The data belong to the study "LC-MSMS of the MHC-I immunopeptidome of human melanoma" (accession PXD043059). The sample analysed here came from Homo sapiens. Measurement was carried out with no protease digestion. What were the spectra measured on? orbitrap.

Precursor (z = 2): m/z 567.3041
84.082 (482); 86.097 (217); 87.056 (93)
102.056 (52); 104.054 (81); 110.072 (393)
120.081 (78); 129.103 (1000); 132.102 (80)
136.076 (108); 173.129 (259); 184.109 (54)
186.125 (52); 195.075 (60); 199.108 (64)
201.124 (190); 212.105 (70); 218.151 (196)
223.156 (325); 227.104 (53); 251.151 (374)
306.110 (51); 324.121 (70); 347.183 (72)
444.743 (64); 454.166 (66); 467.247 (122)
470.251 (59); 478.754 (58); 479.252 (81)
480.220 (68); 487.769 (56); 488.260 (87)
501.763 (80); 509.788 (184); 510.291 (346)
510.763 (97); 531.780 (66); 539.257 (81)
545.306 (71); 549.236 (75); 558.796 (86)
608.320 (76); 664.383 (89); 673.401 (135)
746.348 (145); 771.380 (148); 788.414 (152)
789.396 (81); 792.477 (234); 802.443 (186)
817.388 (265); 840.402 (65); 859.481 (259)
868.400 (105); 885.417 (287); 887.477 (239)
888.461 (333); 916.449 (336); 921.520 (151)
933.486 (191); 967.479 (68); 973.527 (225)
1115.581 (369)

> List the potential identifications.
{"SLMEKEQRL": "confident"}

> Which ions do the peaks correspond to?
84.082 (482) [immonium K-NH3]; 86.097 (217) [immonium L/I]; 87.056 (93) [?]
102.056 (52) [immonium E]; 104.054 (81) [immonium M]; 110.072 (393) [?]
120.081 (78) [?]; 129.103 (1000) [?]; 132.102 (80) [y1+]
136.076 (108) [?]; 173.129 (259) [a2+]; 184.109 (54) [?]
186.125 (52) [?]; 195.075 (60) [?]; 199.108 (64) [?]
201.124 (190) [b2+]; 212.105 (70) [?]; 218.151 (196) [?]
223.156 (325) [?]; 227.104 (53) [?]; 251.151 (374) [?]
306.110 (51) [?]; 324.121 (70) [?]; 347.183 (72) [?]
444.743 (64) [?]; 454.166 (66) [?]; 467.247 (122) [y7++]
470.251 (59) [?]; 478.754 (58) [?]; 479.252 (81) [?]
480.220 (68) [?]; 487.769 (56) [?]; 488.260 (87) [?]
501.763 (80) [b8++]; 509.788 (184) [?]; 510.291 (346) [?]
510.763 (97) [?]; 531.780 (66) [?]; 539.257 (81) [?]
545.306 (71) [y4+]; 549.236 (75) [?]; 558.796 (86) [prec-NH3++]
608.320 (76) [?]; 664.383 (89) [?]; 673.401 (135) [y5+]
746.348 (145) [?]; 771.380 (148) [?]; 788.414 (152) [?]
789.396 (81) [?]; 792.477 (234) [?]; 802.443 (186) [y6+]
817.388 (265) [?]; 840.402 (65) [?]; 859.481 (259) [?]
868.400 (105) [?]; 885.417 (287) [?]; 887.477 (239) [?]
888.461 (333) [?]; 916.449 (336) [?]; 921.520 (151) [?]
933.486 (191) [y7+]; 967.479 (68) [?]; 973.527 (225) [?]
1115.581 (369) [?]